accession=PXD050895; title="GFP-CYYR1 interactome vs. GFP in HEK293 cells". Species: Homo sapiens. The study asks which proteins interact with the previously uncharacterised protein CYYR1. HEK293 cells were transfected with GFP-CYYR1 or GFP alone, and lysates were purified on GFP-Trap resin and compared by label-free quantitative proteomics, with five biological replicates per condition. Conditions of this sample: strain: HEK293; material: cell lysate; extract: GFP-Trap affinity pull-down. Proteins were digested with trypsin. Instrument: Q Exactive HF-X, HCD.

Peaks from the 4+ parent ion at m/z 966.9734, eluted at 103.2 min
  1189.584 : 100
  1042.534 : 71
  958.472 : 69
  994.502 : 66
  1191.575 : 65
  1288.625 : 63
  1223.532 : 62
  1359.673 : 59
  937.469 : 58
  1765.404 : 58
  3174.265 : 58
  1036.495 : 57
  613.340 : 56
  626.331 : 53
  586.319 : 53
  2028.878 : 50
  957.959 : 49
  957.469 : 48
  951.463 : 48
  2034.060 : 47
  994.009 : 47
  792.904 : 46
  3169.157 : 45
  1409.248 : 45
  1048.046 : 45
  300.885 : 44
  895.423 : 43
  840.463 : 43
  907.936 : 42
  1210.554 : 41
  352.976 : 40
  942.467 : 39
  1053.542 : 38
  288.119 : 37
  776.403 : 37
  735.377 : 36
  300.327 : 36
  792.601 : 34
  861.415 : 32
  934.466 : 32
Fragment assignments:
1189.584 → y(11)+
1042.534 → y(10)+
994.502 → y(19)++ 13C
1223.532 → b(11)+
937.469 → y(18)++
613.340 → y(5)+
994.009 → y(19)++
840.463 → y(8)+
288.119 → b(3)+
735.377 → y(14)-H2O++
Suggested sequence: SAEDELAM(ox)RGFLQEGDLISAEVQAVFSDGAVSLHTR 60%